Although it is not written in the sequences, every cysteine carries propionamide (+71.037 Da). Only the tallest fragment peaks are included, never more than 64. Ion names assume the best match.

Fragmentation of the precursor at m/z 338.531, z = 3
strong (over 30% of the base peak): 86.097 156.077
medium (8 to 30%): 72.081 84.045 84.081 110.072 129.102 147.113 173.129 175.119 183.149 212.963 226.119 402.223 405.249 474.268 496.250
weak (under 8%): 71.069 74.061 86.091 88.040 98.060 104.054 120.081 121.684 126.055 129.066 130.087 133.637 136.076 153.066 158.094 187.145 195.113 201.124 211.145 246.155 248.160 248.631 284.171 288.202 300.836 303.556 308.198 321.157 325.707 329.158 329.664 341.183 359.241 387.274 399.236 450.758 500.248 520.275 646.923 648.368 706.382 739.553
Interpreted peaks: 156.08 -> y1, 284.17 -> y2, 496.25 -> y4, 248.63 -> y4++, 706.38 -> y6, 402.22 -> y7++, 450.76 -> y8++, 300.84 -> y8+++, 211.15 -> b2, 308.20 -> b3, 405.25 -> b4, 183.15 -> a2, 195.11 -> internal PP, 341.18 -> internal PN[+0.9840]K, 520.28 -> internal PPLPN[+0.9840], 648.37 -> internal PPLPN[+0.9840]K, 84.08 -> immonium K-NH3, 86.10 -> immonium L/I, 110.07 -> immonium H
Hits:
1) IPPPLPN[+0.9840]KH 0.95
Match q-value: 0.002

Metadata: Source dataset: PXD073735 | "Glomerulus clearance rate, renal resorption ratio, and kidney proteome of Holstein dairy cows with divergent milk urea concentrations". Sample from Bos taurus. Conditions of this sample: strain: German Holstein; material: kidney cortex and medulla; medium: total mixed ration, 15% crude protein. Digestion of the proteins employed trypsin. MS/MS acquired on Q Exactive HF.